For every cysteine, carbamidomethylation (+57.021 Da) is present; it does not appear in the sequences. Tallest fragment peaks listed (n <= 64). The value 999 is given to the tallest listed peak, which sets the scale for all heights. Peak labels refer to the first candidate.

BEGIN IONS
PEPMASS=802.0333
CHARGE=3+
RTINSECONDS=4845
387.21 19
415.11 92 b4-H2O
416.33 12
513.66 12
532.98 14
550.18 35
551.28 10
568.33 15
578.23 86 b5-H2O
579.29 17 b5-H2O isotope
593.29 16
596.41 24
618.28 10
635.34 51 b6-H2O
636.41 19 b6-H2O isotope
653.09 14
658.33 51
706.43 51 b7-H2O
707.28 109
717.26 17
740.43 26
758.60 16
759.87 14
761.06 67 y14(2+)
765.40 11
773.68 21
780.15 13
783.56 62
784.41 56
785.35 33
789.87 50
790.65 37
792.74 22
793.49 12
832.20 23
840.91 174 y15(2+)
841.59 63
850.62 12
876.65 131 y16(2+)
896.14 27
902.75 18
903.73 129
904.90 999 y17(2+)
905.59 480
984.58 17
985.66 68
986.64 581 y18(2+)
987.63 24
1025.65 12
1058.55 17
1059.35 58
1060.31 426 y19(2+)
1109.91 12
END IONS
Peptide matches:
#1 EGVFYGACSELCGTGHANMPIK[+6.0201]: 90%
PTMs: a heavy SILAC label on K22; Monoisotopic mass: 2403.0753 Da; Matched intensity: 61%; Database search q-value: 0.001; Taxon: Saccharomyces cerevisiae; Residues the ladder does not order: E1-V3, S9-K22

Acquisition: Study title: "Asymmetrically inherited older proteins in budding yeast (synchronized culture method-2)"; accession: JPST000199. organism=Saccharomyces cerevisiae. The study seeks yeast proteins whose older copies are preferentially retained by mother cells at division, which may contribute to replicative aging. Virgin G1 cells were grown through one synchronized cycle while newly synthesized proteins were labelled with stable-isotope amino acids; mother and daughter cells were then separated and their proteomes analysed in three datasets, each fractionated. Experimental condition: run type: fraction series; material: daughter cells; time: one synchronized cell cycle from virgin G1 cells; fraction: 9. Proteins were digested with trypsin. Instrument used: LTQ Orbitrap. The fragment scans are low resolution (about ±0.5 m/z).